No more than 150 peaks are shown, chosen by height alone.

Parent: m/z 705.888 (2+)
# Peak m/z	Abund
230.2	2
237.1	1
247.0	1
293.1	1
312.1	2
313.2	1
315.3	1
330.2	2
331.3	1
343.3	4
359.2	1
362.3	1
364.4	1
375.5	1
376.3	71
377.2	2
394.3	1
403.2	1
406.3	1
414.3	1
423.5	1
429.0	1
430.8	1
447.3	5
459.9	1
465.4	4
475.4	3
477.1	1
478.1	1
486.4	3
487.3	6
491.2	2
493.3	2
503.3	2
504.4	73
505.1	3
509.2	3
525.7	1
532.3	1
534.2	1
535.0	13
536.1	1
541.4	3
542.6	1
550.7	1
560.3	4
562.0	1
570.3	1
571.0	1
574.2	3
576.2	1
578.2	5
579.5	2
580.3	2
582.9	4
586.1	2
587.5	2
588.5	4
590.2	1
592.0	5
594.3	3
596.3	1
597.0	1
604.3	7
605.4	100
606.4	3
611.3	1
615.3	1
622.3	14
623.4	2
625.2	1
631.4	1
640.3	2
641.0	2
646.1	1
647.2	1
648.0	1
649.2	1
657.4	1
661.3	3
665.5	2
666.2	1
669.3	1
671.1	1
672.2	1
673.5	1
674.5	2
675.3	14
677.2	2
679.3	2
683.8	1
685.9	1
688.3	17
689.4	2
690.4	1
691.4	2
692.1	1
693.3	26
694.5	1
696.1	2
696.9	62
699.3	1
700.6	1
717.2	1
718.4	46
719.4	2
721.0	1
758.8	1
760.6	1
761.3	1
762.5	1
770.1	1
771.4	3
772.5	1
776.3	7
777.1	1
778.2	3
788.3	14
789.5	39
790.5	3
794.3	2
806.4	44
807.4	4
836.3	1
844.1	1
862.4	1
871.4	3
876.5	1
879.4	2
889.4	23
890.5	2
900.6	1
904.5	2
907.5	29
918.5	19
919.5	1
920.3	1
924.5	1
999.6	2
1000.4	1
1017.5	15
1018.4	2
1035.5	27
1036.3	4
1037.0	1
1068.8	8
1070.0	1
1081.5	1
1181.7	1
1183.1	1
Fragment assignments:
y3 605.4
y2 504.4
y1 376.3
precursor-H2O^2+ 696.9
y4 718.4
b7 806.4
y5 789.5
b8 907.5
b9 1035.5
b6 693.3
b8-H2O 889.4
y6 918.5
b9-H2O 1017.5
b6-H2O 675.3
b5 622.3
b7-H2O 788.3
b5-H2O 604.3
y2-NH3 487.3
y8^2+ 592.0
b9 isotope 1036.3
b7 isotope 807.4
a4 465.4
y7^2+ 541.4
y5 isotope 790.5
y3 isotope 606.4
b4-H2O 475.4
a5 594.3
y2-H2O 486.4
b3 330.2
b3-H2O 312.1
b8-H2O isotope 890.5
b5 isotope 623.4
y4 isotope 719.4
y1 isotope 377.2
y6 isotope 919.5
First choice: LDTYEALTQK[+229.1629], 0.99
Chemical formula: C60[13C]4H104N13[15N]O21; Monoisotopic mass: 1409.7605 Da; From protein: Transferrin receptor protein 1 (Tfrc, Q62351); Residues: 573-582; Protein's organism: Mus musculus; Order not fixed by the main ion series: L1-D2

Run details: The study's record names Homo sapiens and Mus musculus. Recorded for this sample: material: sorted blood reticulocytes; method: TMT multiplexed, SPS-MS3 with FAIMS; fraction: BPRP fraction 09. For digestion, trypsin was used. Precursors were fragmented using CID. Low-resolution MS/MS; allow 0.5 m/z on fragment masses.